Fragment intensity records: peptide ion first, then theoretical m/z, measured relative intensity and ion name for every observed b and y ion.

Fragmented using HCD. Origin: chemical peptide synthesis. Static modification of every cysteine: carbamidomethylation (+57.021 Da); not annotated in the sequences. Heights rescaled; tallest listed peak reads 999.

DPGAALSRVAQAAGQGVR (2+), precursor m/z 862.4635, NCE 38
<pre>
175.119	123 y1
213.087	23 b2
270.108	35 b3
274.187	10 y2
331.209	13 y3
341.146	17 b4
412.183	19 b5
516.289	17 y5
587.326	13 y6
658.363	23 y7
756.424	15 y16^2
786.422	13 y8
804.950	999 y17^2
857.459	53 y9
956.527	57 y10
</pre>

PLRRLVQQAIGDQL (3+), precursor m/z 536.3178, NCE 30
<pre>
132.102	181 y1
211.144	2 b2
260.160	16 y2
368.253	3 b6^2
375.187	4 y3
432.282	16 b7^2
496.312	93 b8^2
531.830	328 b9^2
588.372	376 b10^2
616.883	212 b11^2
674.396	999 b12^2
738.426	334 b13^2
</pre>

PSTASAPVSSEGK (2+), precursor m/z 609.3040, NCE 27
<pre>
147.113	49 y1
185.092	445 b2
204.134	216 y2
286.140	203 b3
333.177	42 y3
357.177	373 b4
420.209	75 y4
444.209	161 b5
507.241	148 y5
515.246	247 b6
517.262	44 y11^2
560.778	33 y12^2
703.362	999 y7
711.367	63 b8
774.399	364 y8
861.431	752 y9
932.468	450 y10
1014.474	88 b11
1033.516	469 y11
1120.548	341 y12
</pre>

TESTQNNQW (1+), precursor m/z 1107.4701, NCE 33
<pre>
205.097	63 y1
231.098	999 b2
318.130	404 b3
333.156	343 y2
419.177	163 b4
447.199	81 y3
547.236	234 b5
561.242	73 y4
661.279	196 b6
689.300	49 y5
775.322	263 b7
903.380	137 b8
</pre>

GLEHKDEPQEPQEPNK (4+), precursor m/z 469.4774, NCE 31
<pre>
147.113	81 y1
171.113	142 b2
179.608	72 y3^2
244.129	172 y4^2
261.156	367 y2
356.685	322 y6^2
358.208	999 y3
405.193	73 b7^2
437.214	66 b4
453.719	173 b8^2
487.251	269 y4
517.749	493 b9^2
582.270	842 b10^2
598.283	339 y10^2
615.310	65 y5
630.796	385 b11^2
694.826	101 b12^2
712.362	315 y6
809.379	337 b7
1163.533	205 b10
</pre>

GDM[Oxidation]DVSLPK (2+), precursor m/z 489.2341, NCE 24
<pre>
147.113	77 y1
173.056	123 b2
244.166	999 y2
320.091	175 b3
357.250	137 y3
403.210	693 y7^2
435.118	124 b4
444.282	442 y4
460.723	154 y8^2
534.186	117 b5
543.350	197 y5
621.218	52 b6
658.377	544 y6
734.303	115 b7
805.412	280 y7
831.355	8 b8
</pre>

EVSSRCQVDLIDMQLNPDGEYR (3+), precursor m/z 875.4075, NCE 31
<pre>
175.119	152 y1
229.118	264 b2
338.182	300 y2
368.667	125 y6^2
473.724	50 b8^2
524.246	480 y4
531.238	268 b9^2
559.283	56 b5
587.780	305 b10^2
639.273	93 y5
701.835	143 b12^2
719.314	54 b6
736.326	999 y6
850.369	784 y7
887.927	46 b15^2
946.441	232 b8
963.453	509 y8
1061.468	416 b9
1091.512	233 y9
1174.552	482 b10
1222.552	132 y10
1287.636	247 b11
1337.579	229 y11
1402.663	235 b12
1533.704	98 b13
</pre>

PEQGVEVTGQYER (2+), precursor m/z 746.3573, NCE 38
<pre>
175.119	667 y1
227.103	999 b2
304.162	67 y2
355.161	389 b3
412.183	277 b4
467.225	131 y3
511.251	93 b5
595.283	95 y4
640.294	54 b6
652.305	409 y5
753.353	858 y6
852.421	705 y7
981.464	995 y8
1080.532	253 y9
1137.553	876 y10
1265.612	371 y11
1394.655	195 y12
</pre>

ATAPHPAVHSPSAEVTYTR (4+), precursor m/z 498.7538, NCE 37
<pre>
173.092	241 b2
175.119	646 y1
276.167	201 y2
439.230	507 y3
478.241	82 b5
485.249	128 b10^2
512.259	82 y9^2
540.278	999 y4
555.775	72 y10^2
577.291	92 b12^2
639.346	330 y5
677.331	170 b14^2
745.399	111 b8
768.389	134 y6
839.426	106 y7
882.458	95 b9
926.458	144 y8
969.490	108 b10
1023.511	183 y9
1110.543	90 y10
</pre>

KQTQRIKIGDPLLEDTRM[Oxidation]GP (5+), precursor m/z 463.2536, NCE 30
<pre>
116.071	518 y1
173.092	231 y2
289.142	54 y5^2
320.127	61 y3
390.231	185 b10^3
422.582	351 b11^3
460.277	344 b12^3
476.229	177 y4
497.972	121 b13^3
527.330	81 b9^2
577.276	208 y5
584.844	276 b10^2
633.370	409 b11^2
689.912	999 b12^2
692.303	302 y6
746.454	73 b13^2
821.346	87 y7
</pre>

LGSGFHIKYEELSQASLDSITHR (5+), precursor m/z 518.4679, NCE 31
<pre>
156.593	27 y2^2
171.113	180 b2
175.119	266 y1
205.119	14 y5^3
207.116	104 y3^2
258.145	46 b3
263.658	30 y4^2
307.174	157 y5^2
310.166	21 y8^3
312.178	227 y2
364.688	168 y6^2
413.226	832 y3
421.230	187 y7^2
458.907	25 b12^3
464.746	288 y8^2
487.917	44 b13^3
500.265	433 y9^2
502.272	43 b9^2
526.310	230 y4
530.603	27 b14^3
564.294	93 y10^2
566.793	77 b10^2
599.294	236 b6
607.810	185 y11^2
613.342	689 y5
626.318	31 y16^3
631.314	300 b11^2
664.352	77 y12^2
687.856	98 b12^2
712.378	124 b7
728.369	999 y6
728.873	66 y13^2
731.372	125 b13^2
795.402	45 b14^2
840.473	25 b8
841.453	223 y7
874.436	27 b16^2
874.926	27 y15^2
928.485	221 y8
999.522	113 y9
1261.621	29 b11
</pre>

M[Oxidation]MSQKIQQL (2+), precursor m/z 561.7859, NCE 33
<pre>
132.102	388 y1
260.160	429 y2
279.083	999 b2
366.115	373 b3
388.219	140 y3
494.174	324 b4
501.303	70 y4
622.269	190 b5
629.398	313 y5
735.353	474 b6
757.457	130 y6
844.489	876 y7
863.411	382 b7
975.529	113 y8
</pre>